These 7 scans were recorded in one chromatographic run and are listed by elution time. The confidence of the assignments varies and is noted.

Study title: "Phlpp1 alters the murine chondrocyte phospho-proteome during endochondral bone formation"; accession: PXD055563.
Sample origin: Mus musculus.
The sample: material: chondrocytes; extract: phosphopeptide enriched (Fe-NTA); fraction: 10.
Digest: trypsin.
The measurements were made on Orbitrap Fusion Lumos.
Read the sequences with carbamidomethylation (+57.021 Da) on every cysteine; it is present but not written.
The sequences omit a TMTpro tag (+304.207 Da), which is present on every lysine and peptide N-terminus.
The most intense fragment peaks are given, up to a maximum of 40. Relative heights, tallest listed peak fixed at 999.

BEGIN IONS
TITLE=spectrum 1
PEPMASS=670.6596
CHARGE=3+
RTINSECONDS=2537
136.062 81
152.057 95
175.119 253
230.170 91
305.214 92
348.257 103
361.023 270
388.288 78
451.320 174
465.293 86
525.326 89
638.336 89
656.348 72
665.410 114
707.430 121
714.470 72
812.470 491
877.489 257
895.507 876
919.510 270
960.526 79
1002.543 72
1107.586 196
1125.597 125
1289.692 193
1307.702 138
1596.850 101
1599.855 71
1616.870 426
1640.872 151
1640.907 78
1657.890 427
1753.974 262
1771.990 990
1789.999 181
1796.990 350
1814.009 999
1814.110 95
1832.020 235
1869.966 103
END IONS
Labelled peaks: 895.507 is b5-98; 812.470 is b4; 919.510 is y8-98; 175.119 is y1; 1107.586 is b7-98; 707.430 is y6-98; 305.214 is intact tag; 525.326 is y4
Top hit: VRHDT(+79.97)PDLS(+79.97)PPRR (confidence 0.90)
Bonds covered: 3 of 12
Protein match: BUD13 homolog (Bud13, Q8R149)

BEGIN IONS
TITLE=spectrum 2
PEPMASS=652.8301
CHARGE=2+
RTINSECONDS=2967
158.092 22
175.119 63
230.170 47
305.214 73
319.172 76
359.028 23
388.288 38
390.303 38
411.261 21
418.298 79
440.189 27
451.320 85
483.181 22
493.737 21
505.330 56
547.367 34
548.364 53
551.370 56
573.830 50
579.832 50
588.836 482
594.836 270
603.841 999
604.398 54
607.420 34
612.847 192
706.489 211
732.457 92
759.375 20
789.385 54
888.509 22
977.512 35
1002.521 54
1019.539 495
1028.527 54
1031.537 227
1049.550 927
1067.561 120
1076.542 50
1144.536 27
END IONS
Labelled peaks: 603.841 is precursor-98^2; 732.457 is b4; 418.298 is b1; 319.172 is y3; 305.214 is intact tag; 175.119 is y1; 505.330 is b2; 604.398 is b3; 789.385 is y8-98; 390.303 is a1; 888.509 is b6-98; 158.092 is y1-17
Top hit: LSVQSS(+79.97)GSR (confidence 0.60); LSVQS(+79.97)SGSR (confidence 0.40)
The peaks do not settle the modification site.
Protein match: Exocyst complex component 1 (Exoc1, Q8R3S6)

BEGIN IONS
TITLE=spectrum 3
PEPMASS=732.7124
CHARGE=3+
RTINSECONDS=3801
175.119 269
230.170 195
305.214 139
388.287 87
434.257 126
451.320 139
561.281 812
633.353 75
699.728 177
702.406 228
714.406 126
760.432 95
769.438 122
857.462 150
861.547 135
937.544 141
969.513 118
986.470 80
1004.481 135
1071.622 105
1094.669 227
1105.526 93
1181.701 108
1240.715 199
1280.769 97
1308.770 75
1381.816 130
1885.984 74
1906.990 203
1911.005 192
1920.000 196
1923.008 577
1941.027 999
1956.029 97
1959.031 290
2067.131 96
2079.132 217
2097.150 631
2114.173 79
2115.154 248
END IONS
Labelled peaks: 561.281 is y5; 175.119 is y1; 1094.669 is b4; 305.214 is intact tag; 1004.481 is y10-98; 1381.816 is b7; 434.257 is b1; 769.438 is b9-98^2; 1181.701 is b5; 1280.769 is b6
Top hit: ELKDSVTSS(+79.97)PGMTR (confidence 0.80); ELKDSVTS(+79.97)SPGMTR (confidence 0.15)
The peaks do not settle the modification site.
Protein match: DnaJ homolog subfamily C member 1 (Dnajc1, Q61712)

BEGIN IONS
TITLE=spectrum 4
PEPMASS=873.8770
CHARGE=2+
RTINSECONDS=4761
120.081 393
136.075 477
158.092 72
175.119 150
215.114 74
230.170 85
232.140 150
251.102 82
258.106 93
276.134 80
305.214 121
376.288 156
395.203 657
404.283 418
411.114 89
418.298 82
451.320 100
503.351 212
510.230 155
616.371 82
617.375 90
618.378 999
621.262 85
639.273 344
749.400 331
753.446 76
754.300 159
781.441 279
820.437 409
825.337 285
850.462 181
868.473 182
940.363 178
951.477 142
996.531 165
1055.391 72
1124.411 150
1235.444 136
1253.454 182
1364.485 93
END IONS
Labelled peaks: 136.075 is Y immonium; 820.437 is b5; 749.400 is b4; 951.477 is b6; 305.214 is intact tag; 616.371 is b3-18; 418.298 is b1
Top hit: LSEDAMSTASSTY(+79.97) (confidence 0.70)

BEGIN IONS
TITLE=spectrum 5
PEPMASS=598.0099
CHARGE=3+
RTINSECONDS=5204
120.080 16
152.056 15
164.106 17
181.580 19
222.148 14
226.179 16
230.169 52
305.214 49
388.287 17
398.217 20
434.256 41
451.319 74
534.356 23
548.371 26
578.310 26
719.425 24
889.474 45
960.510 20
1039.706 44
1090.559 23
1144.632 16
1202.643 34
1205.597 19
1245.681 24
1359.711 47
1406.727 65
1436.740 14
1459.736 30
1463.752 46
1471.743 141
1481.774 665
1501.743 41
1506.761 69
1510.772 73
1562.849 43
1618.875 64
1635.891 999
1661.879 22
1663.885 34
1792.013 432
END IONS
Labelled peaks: 1792.013 is precursor; 451.319 is y1; 305.214 is intact tag; 434.256 is b1; 1245.681 is y8; 719.425 is b4; 1144.632 is y7
Top hit: ELTAQIT(+79.97)SIK (confidence 0.55); ELTAQITS(+79.97)IK (confidence 0.35)
The peaks do not settle the modification site.
Protein match: Cilia- and flagella-associated protein 100 (Cfap100, Q80VN0)

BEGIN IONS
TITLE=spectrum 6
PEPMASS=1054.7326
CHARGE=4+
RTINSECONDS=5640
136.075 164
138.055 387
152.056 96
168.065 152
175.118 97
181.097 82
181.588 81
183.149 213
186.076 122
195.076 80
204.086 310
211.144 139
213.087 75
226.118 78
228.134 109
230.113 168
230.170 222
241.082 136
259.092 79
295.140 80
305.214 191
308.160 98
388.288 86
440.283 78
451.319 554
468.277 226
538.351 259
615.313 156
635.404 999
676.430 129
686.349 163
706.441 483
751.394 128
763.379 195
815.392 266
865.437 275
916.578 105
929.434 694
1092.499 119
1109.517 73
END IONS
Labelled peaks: 635.404 is y3; 929.434 is b5; 451.319 is y1; 706.441 is y4; 865.437 is b5-64; 815.392 is b4; 538.351 is y2; 468.277 is b1; 183.149 is int. PI-28; 305.214 is intact tag; 230.113 is int. TAG; 136.075 is Y immonium; 686.349 is b3; 615.313 is b2; 211.144 is int. PI; 241.082 is int. EE-18; 751.394 is b4-64; 228.134 is int. VQ; 916.578 is y6; 259.092 is int. EE; 440.283 is a1; 1109.517 is b7-18
Top hit: YM(+15.99)AENPTAGVVQEEEEDNLEYDS(+79.97)DGNPIAPSK (confidence 0.40); YM(+15.99)AENPT(+79.97)AGVVQEEEEDNLEYDSDGNPIAPSK (confidence 0.30); YM(+15.99)AENPTAGVVQEEEEDNLEY(+79.97)DSDGNPIAPSK (confidence 0.20)
The peaks do not settle the modification site.
Protein match: ATP-dependent RNA helicase DDX42 (Ddx42, Q810A7)

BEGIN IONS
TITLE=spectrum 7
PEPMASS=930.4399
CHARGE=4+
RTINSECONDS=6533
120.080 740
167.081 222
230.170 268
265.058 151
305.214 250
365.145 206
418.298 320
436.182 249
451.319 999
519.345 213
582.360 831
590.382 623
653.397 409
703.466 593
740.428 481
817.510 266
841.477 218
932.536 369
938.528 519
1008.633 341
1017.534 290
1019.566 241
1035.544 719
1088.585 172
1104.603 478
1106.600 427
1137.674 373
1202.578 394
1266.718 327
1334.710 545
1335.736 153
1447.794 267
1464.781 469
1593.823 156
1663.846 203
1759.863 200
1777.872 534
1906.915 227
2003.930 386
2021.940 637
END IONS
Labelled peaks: 451.319 is y1; 582.360 is y2; 590.382 is b3; 703.466 is b4; 1334.710 is b10; 938.528 is y6; 740.428 is y4; 1104.603 is y8-98; 1106.600 is b8; 653.397 is y3; 1202.578 is y8; 932.536 is b6; 418.298 is b1; 1447.794 is b11; 817.510 is b5; 305.214 is intact tag; 1019.566 is b7; 841.477 is y5; 519.345 is b2; 1663.846 is b13-18; 1088.585 is b8-18; 265.058 is int. PS(+79.97)
Top hit: LTALNDSSLDLSM(+15.99)DSDNSMSVPS(+79.97)PTSAMK (confidence 0.55); LTALNDSSLDLSMDSDNSM(+15.99)SVPS(+79.97)PTSAMK (confidence 0.45)
The peaks do not settle the modification site.
Protein match: Poly(A) polymerase alpha (Papola, Q61183)